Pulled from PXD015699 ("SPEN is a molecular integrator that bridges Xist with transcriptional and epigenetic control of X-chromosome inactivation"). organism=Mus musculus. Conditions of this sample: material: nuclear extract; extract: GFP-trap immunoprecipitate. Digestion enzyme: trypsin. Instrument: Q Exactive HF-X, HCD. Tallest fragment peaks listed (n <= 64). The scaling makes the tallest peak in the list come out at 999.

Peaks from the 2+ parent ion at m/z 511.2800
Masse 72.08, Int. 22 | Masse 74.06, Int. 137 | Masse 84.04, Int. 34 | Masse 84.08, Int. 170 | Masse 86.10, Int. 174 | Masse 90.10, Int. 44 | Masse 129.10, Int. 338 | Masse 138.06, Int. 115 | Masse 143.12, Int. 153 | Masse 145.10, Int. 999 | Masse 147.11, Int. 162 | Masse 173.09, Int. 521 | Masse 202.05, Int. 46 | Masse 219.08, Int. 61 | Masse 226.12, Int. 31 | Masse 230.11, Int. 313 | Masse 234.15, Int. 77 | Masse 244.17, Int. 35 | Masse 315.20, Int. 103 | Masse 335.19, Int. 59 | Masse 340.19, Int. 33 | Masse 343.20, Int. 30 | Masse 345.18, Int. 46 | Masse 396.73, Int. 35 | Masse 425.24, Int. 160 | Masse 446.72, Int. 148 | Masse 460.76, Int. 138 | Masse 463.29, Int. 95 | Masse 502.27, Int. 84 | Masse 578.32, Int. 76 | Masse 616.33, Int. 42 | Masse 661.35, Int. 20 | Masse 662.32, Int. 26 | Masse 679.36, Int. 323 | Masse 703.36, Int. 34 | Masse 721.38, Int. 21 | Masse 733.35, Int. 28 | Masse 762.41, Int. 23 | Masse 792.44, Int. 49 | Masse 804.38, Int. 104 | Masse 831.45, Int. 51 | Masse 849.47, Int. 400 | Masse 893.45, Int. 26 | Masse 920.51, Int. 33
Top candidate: TAGLTDKTSK
Probability correct: 99%
Also possible: none
Modifications: none | Elemental formula: C42H76N12O17 | Error: +0.3 ppm | Matched intensity: 80% | Protein: Kinesin-like protein KIF11 (Kif11, Q6P9P6) | Organism: Mus musculus
Ion assignments: 147.11 is y1 +K; 234.15 is y2 +S; 335.19 is y3 +T; 463.29 is y4 +K; 578.32 is y5 +D; 679.36 is y6 +T; 340.19 is y6++; 792.44 is y7 +L; 396.73 is y7++; 849.47 is y8 +G; 425.24 is y8++; 920.51 is y9 +A; 460.76 is y9++; 173.09 is b2 +TA; 230.11 is b3 +G; 343.20 is b4 +L; 129.10 is y1-H2O; 661.35 is y6-H2O; 74.06 is a1; 145.10 is a2; 315.20 is a4; 345.18 is int. TDK; 84.08 is Imm-K-NH3; 86.10 is Imm-L/I